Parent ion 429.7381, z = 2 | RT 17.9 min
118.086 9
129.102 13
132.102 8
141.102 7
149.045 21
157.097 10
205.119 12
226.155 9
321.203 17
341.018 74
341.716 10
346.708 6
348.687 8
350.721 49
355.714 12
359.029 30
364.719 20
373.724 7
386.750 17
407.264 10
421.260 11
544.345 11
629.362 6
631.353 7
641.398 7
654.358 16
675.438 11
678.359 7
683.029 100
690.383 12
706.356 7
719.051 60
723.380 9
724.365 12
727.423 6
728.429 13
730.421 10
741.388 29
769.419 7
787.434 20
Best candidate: APKATANSV (55%); or APKSVNGSV (25%); or something else (20%)
The fragments do not clearly separate these candidates.
Neutral mass: 857.462 Da
Ions assigned for the first candidate:
741.388  b8
787.434  y8
654.358  b7
205.119  y2
724.365  b8-NH3
690.383  y7
723.380  b8-H2O
118.086  y1
769.419  y8-H2O
141.102  a2

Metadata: Sample from Homo sapiens. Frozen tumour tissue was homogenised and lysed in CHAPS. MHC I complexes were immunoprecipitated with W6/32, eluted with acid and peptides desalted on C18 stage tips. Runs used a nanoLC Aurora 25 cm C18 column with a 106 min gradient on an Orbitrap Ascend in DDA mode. Enzyme: none (no digestion step). The measurements were made on Orbitrap Ascend.